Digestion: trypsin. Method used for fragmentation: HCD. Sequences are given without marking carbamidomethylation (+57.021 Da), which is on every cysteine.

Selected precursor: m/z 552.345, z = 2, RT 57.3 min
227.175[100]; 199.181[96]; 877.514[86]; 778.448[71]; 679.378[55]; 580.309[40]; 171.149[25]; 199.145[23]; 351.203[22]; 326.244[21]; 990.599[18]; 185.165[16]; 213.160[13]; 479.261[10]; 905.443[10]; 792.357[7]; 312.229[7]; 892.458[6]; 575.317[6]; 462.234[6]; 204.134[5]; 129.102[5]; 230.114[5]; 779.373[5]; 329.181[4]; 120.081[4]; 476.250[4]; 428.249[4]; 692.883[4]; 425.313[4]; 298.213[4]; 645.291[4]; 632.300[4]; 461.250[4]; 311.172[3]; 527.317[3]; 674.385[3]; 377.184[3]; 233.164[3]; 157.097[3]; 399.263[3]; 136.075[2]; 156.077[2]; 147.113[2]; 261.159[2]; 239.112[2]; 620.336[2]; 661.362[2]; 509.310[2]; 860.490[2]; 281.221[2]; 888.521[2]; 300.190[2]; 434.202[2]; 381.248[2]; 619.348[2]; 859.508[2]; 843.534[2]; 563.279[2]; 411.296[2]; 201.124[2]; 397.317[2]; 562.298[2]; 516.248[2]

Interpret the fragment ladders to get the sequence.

Precursor neutral mass is 1102.675 Da (m/z 552.345, charge state 2+).

y fragments, read from the C-terminus, starting with one water and one proton (19.018):
y1 147.113: +128.095 = K
y2 204.134: +57.021 = G
y3 351.203: +147.069 = F
y4 479.261: +128.058 = Q
y5 580.309: +101.048 = T
y6 679.378: +99.069 = V
y7 778.448: +99.070 = V
y8 877.514: +99.066 = V
y9 990.599: +113.085 = L/I
MH+ - last y ion: 113.08 = L/I

b-ion ladder, read starting at the N-terminus, from a single proton (1.007):
b2 227.175: +226.168 = tentatively L/I + L/I
b3 326.244: +99.069 = V
b4 425.313: +99.069 = V

ILVVVTQFGK is the matched peptide, and its calculated mass is 1102.675 Da. The ladders do not distinguish L from I.

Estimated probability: 99%
Fragment matches: 147.113: y1+, 204.134: y2+, 351.203: y3+, 479.261: y4+, 580.309: y5+, 679.378: y6+, 778.448: y7+, 877.514: y8+, 990.599: y9+, 227.175: b2+, 326.244: b3+, 425.313: b4+, 129.102: y1-H2O+, 461.250: y4-H2O+, 462.234: y4-NH3+, 562.298: y5-H2O+, 563.279: y5-NH3+, 661.362: y6-H2O+, 859.508: y8-H2O+, 860.490: y8-NH3+, 199.181: a2+, 397.317: a4+, 171.149: VV-CO internal, 185.165: LV-CO internal, 199.145: VV internal, 201.124: VT internal, 213.160: LV internal, 230.114: TQ internal, 298.213: VVV internal, 300.190: VVT internal, 311.172: VTQ-H2O internal, 312.229: LVV internal, 329.181: VTQ internal, 377.184: TQF internal, 399.263: VVVT internal, 411.296: LVVV internal, 428.249: VVTQ internal, 434.202: TQFG internal, 476.250: VTQF internal, 120.081: immonium F